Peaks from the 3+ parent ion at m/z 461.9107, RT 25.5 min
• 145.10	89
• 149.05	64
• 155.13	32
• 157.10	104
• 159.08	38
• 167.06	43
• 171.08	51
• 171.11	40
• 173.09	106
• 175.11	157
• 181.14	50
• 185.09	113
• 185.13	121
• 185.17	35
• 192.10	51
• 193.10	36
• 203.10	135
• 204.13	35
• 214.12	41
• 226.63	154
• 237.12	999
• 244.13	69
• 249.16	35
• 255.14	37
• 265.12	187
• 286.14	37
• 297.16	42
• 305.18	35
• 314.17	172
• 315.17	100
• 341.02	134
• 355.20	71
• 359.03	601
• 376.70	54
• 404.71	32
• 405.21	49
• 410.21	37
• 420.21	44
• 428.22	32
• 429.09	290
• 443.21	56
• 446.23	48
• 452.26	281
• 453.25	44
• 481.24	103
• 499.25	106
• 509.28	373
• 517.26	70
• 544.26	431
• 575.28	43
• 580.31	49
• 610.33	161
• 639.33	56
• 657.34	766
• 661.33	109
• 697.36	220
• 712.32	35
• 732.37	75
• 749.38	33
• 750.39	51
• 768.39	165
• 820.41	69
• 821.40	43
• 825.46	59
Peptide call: TTTAAAVASTGPSSR[Label:13C(6)]
Probability correct: 0.99
Modifications: a heavy SILAC label on R15
Precursor error: +0.4 ppm
Matched intensity: 31%
Backbone bonds with an ion: 9 of 14
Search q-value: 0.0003
Source protein: Microtubule-associated protein 4 (MAP4, P27816)
Residues: 810-824
Residues the ladder does not order: T3-A6
Explained peaks: y5 (509.28) | y4 (452.26) | y7 (697.36) | y8 (768.39) | y6 (610.33) | a2 (175.11) | y4(2+) (226.63) | b2 (203.10) | b2-H2O (185.09) | b6-H2O (499.25) | internal TAAA (315.17) | y3 (355.20) | b6 (517.26) | internal TAA (244.13) | y8-H2O (750.39) | y1 (181.14) | y6-NH3(2+) (297.16) | internal AAA (214.12) | b3-H2O (286.14) | y5(2+) (255.14) | b5-H2O (428.22)

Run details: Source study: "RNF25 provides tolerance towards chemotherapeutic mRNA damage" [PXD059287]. Sample origin: Homo sapiens. Sample details: strain: HAP1; material: cells; dose: 5 µM; time: 4 hours; extract: diGly (ubiquitin remnant) peptide enrichment. Proteins were proteolysed with trypsin. Acquisition details: instrument Q Exactive Plus, fragmentation HCD.